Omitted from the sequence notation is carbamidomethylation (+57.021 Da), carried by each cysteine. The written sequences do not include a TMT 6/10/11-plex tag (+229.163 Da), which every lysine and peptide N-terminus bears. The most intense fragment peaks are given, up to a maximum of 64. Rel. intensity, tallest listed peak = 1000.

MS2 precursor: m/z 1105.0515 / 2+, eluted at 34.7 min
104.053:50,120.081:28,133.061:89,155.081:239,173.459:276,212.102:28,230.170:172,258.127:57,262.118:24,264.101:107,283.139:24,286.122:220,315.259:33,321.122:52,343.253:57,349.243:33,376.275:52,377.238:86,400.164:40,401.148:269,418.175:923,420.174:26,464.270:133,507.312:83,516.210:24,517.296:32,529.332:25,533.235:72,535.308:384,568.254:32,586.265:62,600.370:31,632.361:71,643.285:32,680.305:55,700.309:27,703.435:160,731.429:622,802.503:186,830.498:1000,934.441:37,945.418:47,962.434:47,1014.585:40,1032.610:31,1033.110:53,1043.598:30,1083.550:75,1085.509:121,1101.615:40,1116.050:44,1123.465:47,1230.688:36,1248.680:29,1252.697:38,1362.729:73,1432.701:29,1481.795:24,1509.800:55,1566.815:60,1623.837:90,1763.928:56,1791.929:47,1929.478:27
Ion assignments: 133.06 = y1; 264.10 = y2; 321.12 = y3; 418.18 = y4; 586.27 = y6; 643.29 = y7; 700.31 = y8; 377.24 = b1; 464.27 = b2; 535.31 = b3; 632.36 = b4; 731.43 = b5; 830.50 = b6; 1014.59 = b8; 1101.62 = b9; 1248.68 = b10; 1362.73 = b11; 1509.80 = b12; 1566.82 = b13; 1623.84 = b14; 1791.93 = b16; 400.16 = y4-18; 401.15 = y4-17; 517.30 = b3-18; 349.24 = a1; 507.31 = a3; 703.44 = a5; 802.50 = a6; 1481.80 = a12; 1763.93 = a16; 155.08 = internal GP; 212.10 = internal GGP; 262.12 = internal FN; 283.14 = internal GGPA; 286.12 = internal PGM; 533.24 = internal PSSFN; 680.31 = internal PSSFNF; 104.05 = M immonium; 120.08 = F immonium; 230.17 = tag ion
Candidate peptides:
#1 FSAPVVPSSFNFGGPAPGMN | secure
PTMs: only the fixed ones | Molecular formula: C99[13C]4H150N23[15N]O28S | Share of listed intensity explained: 82% | Backbone bonds with an ion: 17 of 19 | From protein: Importin-7 (IPO7, O95373) | Position in protein: 1019-1038 | Species: Homo sapiens | Observed mass: 2208.088 Da | Order not shown by the fragments: P7-S8, P15-A16

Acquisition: Source species: Homo sapiens. Recorded for this sample: material: sperm from semen; clinical group: normal. Cleavage enzyme: trypsin. The spectra come from Orbitrap Fusion, and fragmentation was by HCD.